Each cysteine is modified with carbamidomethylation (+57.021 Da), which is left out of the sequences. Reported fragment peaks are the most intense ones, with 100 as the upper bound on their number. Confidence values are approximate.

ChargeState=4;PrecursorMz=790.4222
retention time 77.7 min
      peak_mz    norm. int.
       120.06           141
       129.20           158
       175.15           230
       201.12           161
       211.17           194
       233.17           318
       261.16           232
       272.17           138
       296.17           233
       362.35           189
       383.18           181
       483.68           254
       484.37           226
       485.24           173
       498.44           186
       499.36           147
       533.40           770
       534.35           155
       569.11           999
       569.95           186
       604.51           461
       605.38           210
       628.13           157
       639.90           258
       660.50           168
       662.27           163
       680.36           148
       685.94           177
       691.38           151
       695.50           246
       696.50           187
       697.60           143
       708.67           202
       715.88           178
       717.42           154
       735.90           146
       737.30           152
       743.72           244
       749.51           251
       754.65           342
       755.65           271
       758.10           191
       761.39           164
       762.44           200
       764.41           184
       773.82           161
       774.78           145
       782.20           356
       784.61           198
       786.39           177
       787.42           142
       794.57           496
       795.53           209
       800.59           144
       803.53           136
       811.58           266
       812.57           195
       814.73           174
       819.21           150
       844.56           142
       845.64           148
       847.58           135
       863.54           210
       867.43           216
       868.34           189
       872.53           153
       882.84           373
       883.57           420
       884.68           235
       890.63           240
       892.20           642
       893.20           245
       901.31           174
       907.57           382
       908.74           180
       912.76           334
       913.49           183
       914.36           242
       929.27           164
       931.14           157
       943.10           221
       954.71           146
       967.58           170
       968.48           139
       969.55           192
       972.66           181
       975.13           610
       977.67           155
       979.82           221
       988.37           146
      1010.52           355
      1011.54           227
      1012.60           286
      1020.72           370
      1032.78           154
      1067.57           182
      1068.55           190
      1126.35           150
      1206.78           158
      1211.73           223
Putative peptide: M[+15.9949]ITEGGVSINHQQVTNPESVLIVGQHILK isolated at M+1
P(correct): 0.85
Also possible: [+42.0106]-SQHGSRQLIASIIHLHGNTTVALLFCSR 0.10
Another sequence also explains some of the peaks.
Molecular formula: C137H229N39O44S | Monoisotopic mass: 3156.6601 Da | Share of listed intensity explained: 15% | Order not shown by the fragments: M1-I2, E4-N16, P17-E18, S19-V20, G24-K29
Labelled peaks under the best match: y7 (794.57), y8 (907.57), y9 (1020.72), a2 (233.17), y6 (695.50), b2 (261.16), b16(2+) (863.54), y7 M+1 (795.53), b3 (362.35), y8 M+1 (908.74), y11 (1206.78), y1-H2O (129.20), b21(2+) (1126.35), a1 (120.06)

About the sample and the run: The biological source of the sample is Toxoplasma gondii. The peptides result from digestion with trypsin. The instrument used was Orbitrap Eclipse. Fragment masses are of low resolution, good to about 0.5 m/z.